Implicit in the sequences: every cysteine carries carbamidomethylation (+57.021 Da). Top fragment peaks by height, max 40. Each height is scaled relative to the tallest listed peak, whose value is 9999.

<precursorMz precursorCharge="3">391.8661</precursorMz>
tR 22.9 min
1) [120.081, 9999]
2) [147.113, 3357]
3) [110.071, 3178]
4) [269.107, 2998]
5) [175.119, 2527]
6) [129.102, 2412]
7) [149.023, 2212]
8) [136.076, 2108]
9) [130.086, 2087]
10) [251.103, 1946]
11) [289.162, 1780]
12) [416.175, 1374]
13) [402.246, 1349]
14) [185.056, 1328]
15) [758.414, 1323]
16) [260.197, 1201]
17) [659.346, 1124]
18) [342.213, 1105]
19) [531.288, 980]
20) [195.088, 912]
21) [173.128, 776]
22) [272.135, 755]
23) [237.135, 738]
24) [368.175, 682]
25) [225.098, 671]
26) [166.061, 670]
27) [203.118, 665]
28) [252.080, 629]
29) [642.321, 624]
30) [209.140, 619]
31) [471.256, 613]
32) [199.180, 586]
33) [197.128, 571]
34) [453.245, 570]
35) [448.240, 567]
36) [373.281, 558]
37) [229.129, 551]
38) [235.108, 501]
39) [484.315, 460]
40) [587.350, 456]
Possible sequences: {"FMHVQELNR": "99%"}
Chemical formula: C51H80N16O14S; Monoisotopic mass: 1172.5761 Da; Precursor mass error: +0.3 ppm; Cleavages seen: 7 of 8; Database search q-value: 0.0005; Precursor neutral mass: 1172.576 Da
Peak annotations: immonium F = 120.08; immonium H = 110.07; int. MH = 269.11; y1+ = 175.12; y2+ = 289.16; b3+ = 416.18; y3+ = 402.25; y6+ = 758.41; y5+ = 659.35; y4+ = 531.29; y2-NH3+ = 272.14; int. HV = 237.14; int. MHV = 368.18; y5-NH3+ = 642.32; int. HV-CO = 209.14; y7++ = 448.24

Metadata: Peptides were produced with trypsin as the protease. How were the spectra acquired? On Orbitrap Fusion, using HCD.